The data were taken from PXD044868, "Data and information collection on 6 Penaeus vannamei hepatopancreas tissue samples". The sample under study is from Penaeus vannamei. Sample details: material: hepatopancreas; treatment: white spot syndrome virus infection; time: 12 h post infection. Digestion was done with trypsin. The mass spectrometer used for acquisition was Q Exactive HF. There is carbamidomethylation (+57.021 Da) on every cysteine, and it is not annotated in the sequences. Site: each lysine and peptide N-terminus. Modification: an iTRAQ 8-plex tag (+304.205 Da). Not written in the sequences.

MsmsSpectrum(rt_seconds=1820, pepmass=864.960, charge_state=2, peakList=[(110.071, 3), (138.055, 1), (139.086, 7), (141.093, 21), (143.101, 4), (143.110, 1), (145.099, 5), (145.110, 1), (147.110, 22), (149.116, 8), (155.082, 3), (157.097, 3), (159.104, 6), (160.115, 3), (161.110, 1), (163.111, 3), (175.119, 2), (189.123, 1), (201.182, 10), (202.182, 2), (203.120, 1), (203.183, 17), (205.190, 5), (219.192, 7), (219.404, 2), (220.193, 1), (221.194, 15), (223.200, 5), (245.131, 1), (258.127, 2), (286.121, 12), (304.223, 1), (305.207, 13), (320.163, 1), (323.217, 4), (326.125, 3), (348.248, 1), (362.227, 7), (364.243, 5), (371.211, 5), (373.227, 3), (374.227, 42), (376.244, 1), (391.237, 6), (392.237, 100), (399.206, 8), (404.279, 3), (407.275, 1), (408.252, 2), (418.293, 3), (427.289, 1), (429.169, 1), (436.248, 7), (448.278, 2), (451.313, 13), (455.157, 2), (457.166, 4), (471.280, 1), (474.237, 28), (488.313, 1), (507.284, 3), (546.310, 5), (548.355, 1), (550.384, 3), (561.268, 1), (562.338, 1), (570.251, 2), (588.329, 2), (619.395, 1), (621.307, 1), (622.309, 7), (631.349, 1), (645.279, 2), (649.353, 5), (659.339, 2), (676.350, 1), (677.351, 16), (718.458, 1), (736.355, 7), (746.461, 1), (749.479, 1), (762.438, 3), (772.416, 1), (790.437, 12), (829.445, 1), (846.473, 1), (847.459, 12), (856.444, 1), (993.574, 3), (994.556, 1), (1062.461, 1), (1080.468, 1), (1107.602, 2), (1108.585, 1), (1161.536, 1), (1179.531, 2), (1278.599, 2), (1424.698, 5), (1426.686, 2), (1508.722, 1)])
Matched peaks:
451.313 → y1
550.384 → y2
1107.602 → y7
436.248 → b1
507.284 → b2
622.309 → b3
736.355 → b4
1080.468 → b7
1179.531 → b8
1278.599 → b9
1062.461 → b7-H2O
408.252 → a1
856.444 → prec-NH3++
305.207 → cleaved tag
Shortlist:
1) MADNPCSVVK - fairly confident
PTMs: only the fixed ones; Explained intensity: 11%; Bond coverage: 7 of 9; Cleavage: one end was not made by the enzyme